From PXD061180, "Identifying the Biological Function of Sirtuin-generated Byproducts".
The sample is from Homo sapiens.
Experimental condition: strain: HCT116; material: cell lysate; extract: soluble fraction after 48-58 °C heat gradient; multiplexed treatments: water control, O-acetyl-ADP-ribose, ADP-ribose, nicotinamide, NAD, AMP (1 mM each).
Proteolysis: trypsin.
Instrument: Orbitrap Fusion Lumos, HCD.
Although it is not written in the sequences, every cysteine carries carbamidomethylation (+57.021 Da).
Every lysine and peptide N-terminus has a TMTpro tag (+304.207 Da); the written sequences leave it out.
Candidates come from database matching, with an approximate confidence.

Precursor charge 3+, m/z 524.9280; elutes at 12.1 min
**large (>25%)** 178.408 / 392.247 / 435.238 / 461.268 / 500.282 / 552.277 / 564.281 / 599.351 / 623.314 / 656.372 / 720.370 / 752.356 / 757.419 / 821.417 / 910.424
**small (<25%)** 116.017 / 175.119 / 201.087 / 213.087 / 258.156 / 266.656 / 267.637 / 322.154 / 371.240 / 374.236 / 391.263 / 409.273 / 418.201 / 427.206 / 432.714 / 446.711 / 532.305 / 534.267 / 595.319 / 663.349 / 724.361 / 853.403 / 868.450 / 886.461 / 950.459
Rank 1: SCAETGVELM(+15.99)R
Match probability: 0.99
Modifications: oxidation on M10
Molecular formula: C57[13C]7H110N16[15N]2O23S2
Mass error: +0.9 ppm
Matched intensity: 77%
Backbone bonds with an ion: 10 of 10
Protein: Ubiquitin-like domain-containing CTD phosphatase 1 (UBLCP1, Q8WVY7)
Peak assignments: [(175.119, "y1"), (201.087, "internal AE"), (258.156, "y2-CH4SO"), (322.154, "y2"), (371.240, "y3-CH4SO"), (392.247, "b1"), (435.238, "y3"), (500.282, "y4-CH4SO"), (534.267, "b2-H2O"), (552.277, "b2"), (564.281, "y4"), (595.319, "a3"), (599.351, "y5-CH4SO"), (623.314, "b3"), (656.372, "y6-CH4SO"), (663.349, "y5"), (720.370, "y6"), (724.361, "a4"), (752.356, "b4"), (757.419, "y7-CH4SO"), (821.417, "y7"), (853.403, "b5"), (886.461, "y8-CH4SO"), (910.424, "b6"), (950.459, "y8")]